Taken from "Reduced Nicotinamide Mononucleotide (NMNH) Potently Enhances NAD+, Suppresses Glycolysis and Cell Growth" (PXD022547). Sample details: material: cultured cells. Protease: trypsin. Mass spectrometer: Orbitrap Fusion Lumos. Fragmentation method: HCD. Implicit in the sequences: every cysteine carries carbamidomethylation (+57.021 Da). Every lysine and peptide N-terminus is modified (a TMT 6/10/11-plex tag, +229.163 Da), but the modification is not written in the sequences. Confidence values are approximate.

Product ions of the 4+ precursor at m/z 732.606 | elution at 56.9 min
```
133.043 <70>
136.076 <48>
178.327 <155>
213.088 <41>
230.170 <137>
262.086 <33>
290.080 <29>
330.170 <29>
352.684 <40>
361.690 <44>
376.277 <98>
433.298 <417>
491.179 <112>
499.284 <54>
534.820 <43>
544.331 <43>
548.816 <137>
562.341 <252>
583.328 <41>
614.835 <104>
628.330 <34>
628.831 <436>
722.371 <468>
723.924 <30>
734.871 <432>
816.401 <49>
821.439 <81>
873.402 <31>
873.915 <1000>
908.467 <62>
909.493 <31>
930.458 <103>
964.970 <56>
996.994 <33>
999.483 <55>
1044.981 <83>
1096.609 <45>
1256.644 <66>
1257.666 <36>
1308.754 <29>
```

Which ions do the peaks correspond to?
873.915 -> b10 2+; 722.371 -> y4; 628.831 -> b6 2+; 734.871 -> b8 2+; 433.298 -> y2; 562.341 -> y3; 230.170 -> tag ion; 548.816 -> b5 2+; 491.179 -> internal PDYD; 930.458 -> b11 2+; 376.277 -> y1; 1044.981 -> b13-H2O 2+; 821.439 -> y5; 133.043 -> C(cam) immonium; 1256.644 -> b6; 908.467 -> y6; 499.284 -> b4 2+; 816.401 -> b9 2+; 136.076 -> Y immonium; 361.690 -> y4 2+; 544.331 -> y3-H2O; 213.088 -> internal PD; 352.684 -> y4-H2O 2+; 262.086 -> internal CE-CO; 290.080 -> internal CE

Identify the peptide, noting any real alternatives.
* YKCSVCPDYDLCSVCEGK (firm, 99%)